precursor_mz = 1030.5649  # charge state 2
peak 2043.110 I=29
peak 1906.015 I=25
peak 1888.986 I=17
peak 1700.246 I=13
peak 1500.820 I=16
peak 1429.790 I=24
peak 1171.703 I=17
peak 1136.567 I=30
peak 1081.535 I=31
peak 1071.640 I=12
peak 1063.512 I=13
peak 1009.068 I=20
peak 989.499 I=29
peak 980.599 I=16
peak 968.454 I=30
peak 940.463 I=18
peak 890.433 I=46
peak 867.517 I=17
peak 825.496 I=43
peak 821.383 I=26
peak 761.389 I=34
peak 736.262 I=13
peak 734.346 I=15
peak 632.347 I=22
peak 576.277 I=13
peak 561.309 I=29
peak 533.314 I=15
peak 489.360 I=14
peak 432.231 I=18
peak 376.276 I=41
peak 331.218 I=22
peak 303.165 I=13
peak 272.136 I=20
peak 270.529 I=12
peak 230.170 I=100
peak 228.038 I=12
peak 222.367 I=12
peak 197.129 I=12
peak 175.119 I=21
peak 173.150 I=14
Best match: (tmt)-TTEAEEVFVPVLNINR - 0.99
Elemental formula: C89[13C]4H151N22[15N]O29
Explained intensity: 46%
Bonds covered: 9 of 15
Protein's organism: Canis lupus
Order not shown by the fragments: T2-E3, P10-N15
Marked peaks:
ion	m/z
y1	175.12
intact tag	230.17
y2-NH3	272.14
b1	331.22
a3	533.31
b3	561.31
b4	632.35
b5	761.39
y7	825.50
b6	890.43
b7	989.50
y9	1071.64
b8	1136.57

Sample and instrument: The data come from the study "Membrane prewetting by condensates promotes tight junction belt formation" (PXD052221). organism=Canis lupus familiaris. Sample conditions: strain: MDCK-II. The enzyme used for digestion was trypsin. What were the spectra measured on? Orbitrap Fusion Lumos.